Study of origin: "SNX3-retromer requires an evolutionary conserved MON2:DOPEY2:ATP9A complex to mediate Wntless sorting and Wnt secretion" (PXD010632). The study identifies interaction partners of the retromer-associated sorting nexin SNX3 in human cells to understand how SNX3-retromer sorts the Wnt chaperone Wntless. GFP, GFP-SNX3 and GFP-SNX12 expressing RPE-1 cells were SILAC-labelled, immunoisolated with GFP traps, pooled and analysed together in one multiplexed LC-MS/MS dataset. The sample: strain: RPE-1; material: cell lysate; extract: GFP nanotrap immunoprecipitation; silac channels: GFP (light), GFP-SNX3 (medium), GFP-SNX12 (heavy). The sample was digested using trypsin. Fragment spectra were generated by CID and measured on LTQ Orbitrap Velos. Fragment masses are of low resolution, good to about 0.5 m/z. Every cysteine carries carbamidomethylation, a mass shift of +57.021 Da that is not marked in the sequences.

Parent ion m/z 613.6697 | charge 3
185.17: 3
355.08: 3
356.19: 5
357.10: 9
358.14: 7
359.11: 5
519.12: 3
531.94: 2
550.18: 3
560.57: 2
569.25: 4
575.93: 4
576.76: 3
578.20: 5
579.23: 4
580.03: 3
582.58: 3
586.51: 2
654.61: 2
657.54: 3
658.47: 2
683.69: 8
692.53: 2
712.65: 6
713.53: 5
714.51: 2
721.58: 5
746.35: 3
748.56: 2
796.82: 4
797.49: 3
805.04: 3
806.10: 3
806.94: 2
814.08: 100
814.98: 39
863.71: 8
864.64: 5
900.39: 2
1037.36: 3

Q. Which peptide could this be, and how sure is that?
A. LVGQQYLHDALGEFIK[Label:13C(6)15N(2)], 99%

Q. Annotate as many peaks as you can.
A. 900.39 y8, 657.54 y11^2+, 721.58 y12^2+, 814.08 y14^2+, 863.71 y15^2+, 185.17 a2

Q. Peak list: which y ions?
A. y8, y11, y12, y14 and y15.

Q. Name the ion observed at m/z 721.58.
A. The ion y12^2+ gives the peak at m/z 721.58; it corresponds to the last 12 residues (QYLHDALGEFIK), charge 2+.

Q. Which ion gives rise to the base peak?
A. Ion: y14^2+. m/z: 814.08. Corresponds to the last 14 residues (GQQYLHDALGEFIK), charge 2+.

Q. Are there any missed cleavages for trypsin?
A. It has none.